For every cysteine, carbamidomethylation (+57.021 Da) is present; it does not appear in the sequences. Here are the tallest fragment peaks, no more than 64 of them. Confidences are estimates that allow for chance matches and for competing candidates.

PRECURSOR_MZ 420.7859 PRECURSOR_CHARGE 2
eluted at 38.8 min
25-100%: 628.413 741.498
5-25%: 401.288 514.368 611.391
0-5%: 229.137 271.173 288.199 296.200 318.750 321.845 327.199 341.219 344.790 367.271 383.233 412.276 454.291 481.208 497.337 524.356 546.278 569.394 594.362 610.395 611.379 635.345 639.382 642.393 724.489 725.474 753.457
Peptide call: VINLILR
ID confidence: 99%
Calculated monoisotopic mass: 839.5593 Da
Precursor mass error: -2.4 ppm
Share of listed intensity explained: 84%
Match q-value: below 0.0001
Protein match: TetR-family transcriptional regulator (CCNA_01864, A0A0H3C8D2)
Protein positions: 197-203
Precursor neutral mass: 839.557 Da
Fragment matches: y5 = 628.413, y6 = 741.498, y4 = 514.368, y5-NH3 = 611.391, y3 = 401.288, internal INL = 341.219, y2 = 288.199, b3 = 327.199, y2-NH3 = 271.173, y4-NH3 = 497.337, p-NH3^2 = 412.276

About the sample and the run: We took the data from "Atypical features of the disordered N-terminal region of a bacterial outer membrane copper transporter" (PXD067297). The sample comes from Caulobacter vibrioides NA1000. Proteins were subjected to digestion with trypsin. Instrument used: timsTOF Pro.